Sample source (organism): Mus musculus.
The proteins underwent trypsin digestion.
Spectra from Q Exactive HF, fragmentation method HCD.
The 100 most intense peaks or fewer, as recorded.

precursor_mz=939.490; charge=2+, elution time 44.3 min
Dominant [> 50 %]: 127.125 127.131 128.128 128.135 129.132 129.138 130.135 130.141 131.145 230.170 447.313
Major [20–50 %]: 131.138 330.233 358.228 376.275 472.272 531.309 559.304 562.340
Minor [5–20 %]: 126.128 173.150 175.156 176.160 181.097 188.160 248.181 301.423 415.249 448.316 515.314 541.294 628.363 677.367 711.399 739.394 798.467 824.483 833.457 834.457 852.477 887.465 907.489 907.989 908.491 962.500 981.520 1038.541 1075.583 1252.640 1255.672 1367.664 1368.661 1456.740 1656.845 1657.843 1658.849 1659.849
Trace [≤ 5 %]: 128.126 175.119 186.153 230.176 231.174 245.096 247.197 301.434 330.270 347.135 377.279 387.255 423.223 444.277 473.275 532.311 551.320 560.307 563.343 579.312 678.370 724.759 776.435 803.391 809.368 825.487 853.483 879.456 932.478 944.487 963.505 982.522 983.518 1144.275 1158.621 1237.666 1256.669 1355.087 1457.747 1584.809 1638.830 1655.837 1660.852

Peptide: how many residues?
It contains 14 residues.

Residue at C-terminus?
Residue: lysine (K).

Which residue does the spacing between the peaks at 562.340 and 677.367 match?
The gap equals 115.027 and corresponds to aspartate (D), which has a residue mass of 115.027.

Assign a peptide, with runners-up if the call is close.
(+229.16)-QGGSPM(+15.99)IEGVDDAK(+229.16) - high, 99%

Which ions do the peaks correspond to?
126.128 is reporter, 127.125 is reporter, 127.131 is reporter, 128.126 is reporter, 128.128 is reporter, 128.135 is reporter, 129.132 is reporter, 129.138 is reporter, 130.135 is reporter, 130.141 is reporter, 131.138 is reporter, 131.145 is reporter, 230.170 is tag ion, 231.174 is tag ion isotope, 245.096 is internal-PM(+15.99), 330.233 is a1, 358.228 is b1, 376.275 is y1, 377.279 is y1 isotope, 387.255 is a2, 415.249 is b2, 444.277 is a3, 447.313 is y2, 448.316 is y2 isotope, 472.272 is b3, 473.275 is b3 isotope, 531.309 is a4, 532.311 is a4 isotope, 541.294 is b4-H2O, 559.304 is b4, 560.307 is b4 isotope, 562.340 is y3, 563.343 is y3 isotope, 677.367 is y4, 678.370 is y4 isotope, 739.394 is b6-CH4SO, 776.435 is y5, 803.391 is b6, 833.457 is y6, 834.457 is y6 isotope, 852.477 is b7-CH4SO, 853.483 is b7-CH4SO isotope, 907.489 is prec-CH4SO^2, 907.989 is prec-CH4SO^2 isotope, 908.491 is prec-CH4SO^2 2nd isotope, 944.487 is y7-H2O, 962.500 is y7, 963.505 is y7 isotope, 981.520 is b8-CH4SO, 982.522 is b8-CH4SO isotope, 983.518 is b8-CH4SO 2nd isotope, 1038.541 is b9-CH4SO, 1075.583 is y8, 1158.621 is y9-CH4SO, 1252.640 is b11-CH4SO, 1255.672 is y10-CH4SO, 1256.669 is y10-CH4SO isotope, 1367.664 is b12-CH4SO, 1368.661 is b12-CH4SO isotope, 1456.740 is y13-CH4SO, 1457.747 is y13-CH4SO isotope

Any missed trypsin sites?
None.

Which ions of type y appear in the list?
y1, y2, y3, y4, y5, y6, y7 and y8.

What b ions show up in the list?
b1, b2, b3, b4 and b6.